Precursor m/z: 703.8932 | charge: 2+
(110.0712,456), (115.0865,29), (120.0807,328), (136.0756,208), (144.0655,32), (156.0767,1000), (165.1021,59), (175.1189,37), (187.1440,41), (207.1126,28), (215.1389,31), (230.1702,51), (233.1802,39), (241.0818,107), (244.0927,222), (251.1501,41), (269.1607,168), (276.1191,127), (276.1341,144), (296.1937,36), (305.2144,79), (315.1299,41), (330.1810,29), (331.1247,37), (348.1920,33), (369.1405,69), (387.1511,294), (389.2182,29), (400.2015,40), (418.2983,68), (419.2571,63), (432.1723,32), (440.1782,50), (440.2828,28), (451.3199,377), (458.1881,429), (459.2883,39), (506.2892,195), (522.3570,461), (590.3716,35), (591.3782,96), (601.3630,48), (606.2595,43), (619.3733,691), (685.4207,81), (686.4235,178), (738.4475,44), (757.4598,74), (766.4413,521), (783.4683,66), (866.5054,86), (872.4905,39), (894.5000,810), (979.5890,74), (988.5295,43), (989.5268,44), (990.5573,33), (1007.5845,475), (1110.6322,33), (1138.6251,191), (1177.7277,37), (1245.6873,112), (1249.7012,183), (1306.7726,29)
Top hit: [TMTpro]-NSIFQLMIH (near certain)
Elemental formula: C58[13C]7H104N14[15N]2O16S | Precursor error: +0.4 ppm | Matched intensity: 60% | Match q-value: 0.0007 | Protein: Sodium/potassium/calcium exchanger 2 (Slc24a2, O54701) | Protein positions: 345-353 | Organism: Rattus norvegicus | Observed mass: 1405.772 Da
Identified fragments:
110.0712 → H immonium
120.0807 → F immonium
156.0767 → y1+
251.1501 → y2-H2O+
269.1607 → y2+
276.1341 → int FQ
305.2144 → whole tag
330.1810 → int SIF-H2O
348.1920 → int SIF
389.2182 → int IFQ
400.2015 → y3+
419.2571 → b1+
506.2892 → b2+
591.3782 → a3+
601.3630 → b3-H2O+
619.3733 → b3+
738.4475 → a4+
766.4413 → b4+
866.5054 → a5+
894.5000 → b5+
979.5890 → a6+
988.5295 → y8+
989.5268 → y8+ 13C
990.5573 → b6-NH3+
1007.5845 → b6+
1110.6322 → a7+
1138.6251 → b7+

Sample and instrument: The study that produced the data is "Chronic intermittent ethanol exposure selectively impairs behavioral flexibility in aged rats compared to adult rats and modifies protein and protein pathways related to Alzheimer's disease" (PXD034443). The sample originates from Rattus norvegicus. The sample: material: hippocampus; time: aged (70 weeks old at start); tmt mix: ethanol gavage and water gavage rats; fraction: 18. Digestion of the proteins employed trypsin. Instrument used: Q Exactive HF.